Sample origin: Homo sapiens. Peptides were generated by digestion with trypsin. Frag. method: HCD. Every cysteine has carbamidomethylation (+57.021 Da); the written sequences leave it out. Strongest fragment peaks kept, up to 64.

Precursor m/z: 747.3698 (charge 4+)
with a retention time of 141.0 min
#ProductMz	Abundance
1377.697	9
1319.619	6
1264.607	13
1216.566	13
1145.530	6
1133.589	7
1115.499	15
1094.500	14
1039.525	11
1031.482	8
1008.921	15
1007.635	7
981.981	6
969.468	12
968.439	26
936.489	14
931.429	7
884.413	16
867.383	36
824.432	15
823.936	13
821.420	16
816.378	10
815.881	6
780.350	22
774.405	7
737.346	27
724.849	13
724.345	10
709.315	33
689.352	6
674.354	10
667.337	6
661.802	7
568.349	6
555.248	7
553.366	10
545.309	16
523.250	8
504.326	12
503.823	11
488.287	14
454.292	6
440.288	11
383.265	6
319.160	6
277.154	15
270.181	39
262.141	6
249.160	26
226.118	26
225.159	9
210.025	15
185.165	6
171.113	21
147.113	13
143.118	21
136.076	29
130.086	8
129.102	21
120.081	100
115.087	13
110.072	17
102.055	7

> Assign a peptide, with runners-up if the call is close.
1. GLVLGIYSKEKEDDVPQFTSAGENFDK: 99%

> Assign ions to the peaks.
120.081  imm(F)
270.181  b3
867.383  y8
709.315  y6
136.076  imm(Y)
226.118  internal PQ
968.439  y9
249.160  internal IY-CO
780.350  y7
171.113  b2
143.118  a2
129.102  y1-H2O
277.154  internal IY
1115.499  y10
824.432  b15++ M+1
936.489  b17++
147.113  y1
823.936  b15++
440.288  b5
553.366  b6
523.250  y4
130.086  y1-NH3
774.405  b14++
661.802  y12-H2O++
102.055  imm(E)
383.265  b4
262.141  y2

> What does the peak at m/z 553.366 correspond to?
Identity of m/z 553.366: b6 - the first 6 residues (GLVLGI), charge 1+.

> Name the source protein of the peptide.
Cytosol aminopeptidase (LAP3, P28838), residues 35 to 61.

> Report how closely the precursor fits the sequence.
The deviation from the calculated m/z of 747.3725 is -3.6 ppm.